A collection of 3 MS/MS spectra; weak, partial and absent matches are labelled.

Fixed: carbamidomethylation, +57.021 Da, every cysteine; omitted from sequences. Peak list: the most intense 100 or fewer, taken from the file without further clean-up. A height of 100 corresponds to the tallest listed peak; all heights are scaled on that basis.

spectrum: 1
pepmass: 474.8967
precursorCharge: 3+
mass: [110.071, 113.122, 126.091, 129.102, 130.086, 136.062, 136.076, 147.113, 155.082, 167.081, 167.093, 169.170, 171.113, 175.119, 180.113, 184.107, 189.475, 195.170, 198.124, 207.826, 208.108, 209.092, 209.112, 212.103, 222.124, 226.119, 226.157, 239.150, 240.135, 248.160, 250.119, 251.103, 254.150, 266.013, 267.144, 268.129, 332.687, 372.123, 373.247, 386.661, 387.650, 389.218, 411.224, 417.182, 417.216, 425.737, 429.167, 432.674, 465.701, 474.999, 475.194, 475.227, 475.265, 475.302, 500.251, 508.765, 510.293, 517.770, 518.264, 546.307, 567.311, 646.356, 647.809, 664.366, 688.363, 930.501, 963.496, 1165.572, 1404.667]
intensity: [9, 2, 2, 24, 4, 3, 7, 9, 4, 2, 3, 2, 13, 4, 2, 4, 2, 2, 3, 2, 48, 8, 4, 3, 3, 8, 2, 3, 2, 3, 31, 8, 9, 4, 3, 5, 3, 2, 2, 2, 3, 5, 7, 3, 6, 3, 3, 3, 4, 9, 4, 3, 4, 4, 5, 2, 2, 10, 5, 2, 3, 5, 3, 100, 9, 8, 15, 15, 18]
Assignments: [(147.113, "y_1"), (171.113, "y_3^2"), (567.311, "y_5"), (664.366, "y_6"), (332.687, "y_6^2"), (129.102, "y_1-18"), (130.086, "y_1-17"), (226.157, "y_2-18"), (646.356, "y_6-18"), (518.264, "int PPEPP")]
Top hit: EEQDEKPPEPPK
Estimated probability: 80%
Observed mass: 1421.668 Da

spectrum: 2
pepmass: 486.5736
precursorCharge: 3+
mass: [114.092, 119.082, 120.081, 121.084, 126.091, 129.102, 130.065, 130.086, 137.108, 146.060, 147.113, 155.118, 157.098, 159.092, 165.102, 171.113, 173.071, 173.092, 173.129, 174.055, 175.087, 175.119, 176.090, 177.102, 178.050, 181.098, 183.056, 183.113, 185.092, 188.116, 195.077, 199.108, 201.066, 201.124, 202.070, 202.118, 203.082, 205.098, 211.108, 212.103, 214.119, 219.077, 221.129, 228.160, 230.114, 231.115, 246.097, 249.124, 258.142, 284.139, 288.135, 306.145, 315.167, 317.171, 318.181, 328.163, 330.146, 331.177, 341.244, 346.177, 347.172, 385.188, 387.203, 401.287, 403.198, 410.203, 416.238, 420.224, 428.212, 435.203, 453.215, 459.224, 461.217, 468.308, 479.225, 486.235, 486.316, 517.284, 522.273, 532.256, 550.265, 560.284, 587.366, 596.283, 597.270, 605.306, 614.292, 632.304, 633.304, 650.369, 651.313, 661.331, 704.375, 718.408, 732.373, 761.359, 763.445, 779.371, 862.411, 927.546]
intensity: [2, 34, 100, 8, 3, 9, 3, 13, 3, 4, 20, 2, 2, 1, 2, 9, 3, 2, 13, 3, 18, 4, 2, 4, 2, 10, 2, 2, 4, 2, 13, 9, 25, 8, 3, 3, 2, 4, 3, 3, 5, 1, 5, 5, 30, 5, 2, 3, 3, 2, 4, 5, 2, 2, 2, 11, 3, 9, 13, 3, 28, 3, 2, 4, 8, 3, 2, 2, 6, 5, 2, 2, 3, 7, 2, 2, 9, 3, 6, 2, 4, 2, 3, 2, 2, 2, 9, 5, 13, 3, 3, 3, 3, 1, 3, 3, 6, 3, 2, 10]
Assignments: [(147.113, "y_1"), (479.225, "y_3"), (230.114, "b_2"), (428.212, "b_4"), (632.304, "b_6"), (779.371, "b_7"), (129.102, "y_1-18"), (130.086, "y_1-17"), (347.172, "y_2-18"), (461.217, "y_3-18"), (560.284, "y_4-18"), (661.331, "y_5-18"), (212.103, "b_2-18"), (410.203, "b_4-18"), (614.292, "b_6-18"), (761.359, "b_7-18"), (862.411, "b_8-18"), (202.118, "a_2"), (288.135, "int TFG-18"), (306.145, "int TFG"), (315.167, "int TVN"), (346.177, "int PTF"), (403.198, "int PTFG"), (453.215, "int TFGF"), (550.265, "int PTFGF"), (651.313, "int PTFGFT"), (120.081, "imm(F)"), (159.092, "imm(W)"), (121.084, "imm(F) iso1"), (231.115, "b_2 iso1")]
Top hit: TQPTFGFTVNW[Dioxidation]K
Estimated probability: 90%
Elemental formula: C68H96N16O20 | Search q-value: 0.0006 | Observed mass: 1456.699 Da

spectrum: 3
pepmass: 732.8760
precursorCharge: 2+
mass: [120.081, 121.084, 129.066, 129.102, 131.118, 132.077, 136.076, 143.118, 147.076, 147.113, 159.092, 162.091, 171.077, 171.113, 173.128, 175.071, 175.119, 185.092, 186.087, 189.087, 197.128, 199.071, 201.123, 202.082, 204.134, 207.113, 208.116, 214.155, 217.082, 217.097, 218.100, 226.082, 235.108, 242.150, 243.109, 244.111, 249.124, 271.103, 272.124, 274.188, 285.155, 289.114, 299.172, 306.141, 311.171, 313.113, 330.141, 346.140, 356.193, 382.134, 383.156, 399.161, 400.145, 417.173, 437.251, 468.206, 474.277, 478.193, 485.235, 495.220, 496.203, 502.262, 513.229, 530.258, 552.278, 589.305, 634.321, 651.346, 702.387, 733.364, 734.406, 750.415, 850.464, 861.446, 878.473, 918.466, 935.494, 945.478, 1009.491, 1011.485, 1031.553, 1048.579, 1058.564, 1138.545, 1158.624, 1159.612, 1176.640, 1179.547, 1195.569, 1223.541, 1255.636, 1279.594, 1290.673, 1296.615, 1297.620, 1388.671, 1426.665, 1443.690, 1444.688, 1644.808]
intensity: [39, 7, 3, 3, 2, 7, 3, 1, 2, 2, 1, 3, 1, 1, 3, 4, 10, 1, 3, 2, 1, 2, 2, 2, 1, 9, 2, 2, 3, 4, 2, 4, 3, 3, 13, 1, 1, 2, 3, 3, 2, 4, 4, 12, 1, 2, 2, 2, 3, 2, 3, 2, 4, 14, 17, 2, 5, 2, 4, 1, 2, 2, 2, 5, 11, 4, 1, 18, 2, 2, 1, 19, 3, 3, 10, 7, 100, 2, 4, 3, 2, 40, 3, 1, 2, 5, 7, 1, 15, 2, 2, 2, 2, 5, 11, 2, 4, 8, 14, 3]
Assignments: [(175.119, "y_1"), (274.188, "y_2"), (437.251, "y_3"), (552.278, "y_4"), (651.346, "y_5"), (750.415, "y_6"), (878.473, "y_7"), (935.494, "y_8"), (1048.579, "y_9"), (1176.640, "y_10"), (1290.673, "y_11"), (175.071, "b_2"), (289.114, "b_3"), (417.173, "b_4"), (530.258, "b_5"), (634.321, "y_5-17"), (861.446, "y_7-17"), (918.466, "y_8-17"), (1031.553, "y_9-17"), (1158.624, "y_10-18"), (1159.612, "y_10-17"), (271.103, "b_3-18"), (399.161, "b_4-18"), (400.145, "b_4-17"), (513.229, "b_5-17"), (147.076, "a_2"), (502.262, "a_5"), (143.118, "int LG-28"), (171.113, "int LG"), (186.087, "int GQ"), (202.082, "int SN"), (214.155, "int QL-28"), (242.150, "int QL"), (243.109, "int NQ"), (285.155, "int GQV"), (299.172, "int QLG"), (330.141, "int SNQ"), (356.193, "int NQL"), (136.076, "imm(Y)"), (244.111, "int NQ iso1")]
Top hit: SSNQLGQVVDYVR
Estimated probability: 99%
Elemental formula: C62H101N19O22 | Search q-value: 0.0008 | Observed mass: 1463.737 Da

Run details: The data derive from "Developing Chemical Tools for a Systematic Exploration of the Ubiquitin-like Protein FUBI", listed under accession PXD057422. The sample comes from Homo sapiens. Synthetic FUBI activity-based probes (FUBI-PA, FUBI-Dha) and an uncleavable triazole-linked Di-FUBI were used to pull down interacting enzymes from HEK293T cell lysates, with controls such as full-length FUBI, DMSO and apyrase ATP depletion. Digest: trypsin. Mass spectrometer used: Orbitrap Exploris 480. The software merged each recognised isotope cluster into one peak at charge 1.